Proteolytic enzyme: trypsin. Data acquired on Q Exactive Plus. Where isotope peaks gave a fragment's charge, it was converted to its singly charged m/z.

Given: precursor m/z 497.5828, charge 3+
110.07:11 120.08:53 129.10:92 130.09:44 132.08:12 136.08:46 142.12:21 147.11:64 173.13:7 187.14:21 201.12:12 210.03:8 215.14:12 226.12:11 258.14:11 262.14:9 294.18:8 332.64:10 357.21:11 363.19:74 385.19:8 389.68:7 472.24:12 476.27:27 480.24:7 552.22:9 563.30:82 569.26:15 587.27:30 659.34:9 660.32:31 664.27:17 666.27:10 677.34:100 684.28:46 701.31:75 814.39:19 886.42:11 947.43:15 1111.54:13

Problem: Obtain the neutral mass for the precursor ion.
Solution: 1489.727 Da, obtained as 3 × (m/z − 1.00728).

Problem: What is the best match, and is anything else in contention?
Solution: {"KLDDDNLNSLSEK": "near certain, 99%"}

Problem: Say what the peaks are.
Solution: y1 at 147.11, y3 at 363.19, y4 at 476.27, y5 at 563.30, y6 at 677.34, b3 at 357.21, b4 at 472.24, b5 at 587.27, b6 at 701.31, b7 at 814.39, y1-18 at 129.10, y1-17 at 130.09, y2-18 at 258.14, y6-18 at 659.34, y6-17 at 660.32, b5-18 at 569.26, b6-17 at 684.28, b10-17 at 1111.54, internal-SL-28 at 173.13, internal-SL at 201.12

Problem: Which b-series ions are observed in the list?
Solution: b3, b4, b5, b6 and b7.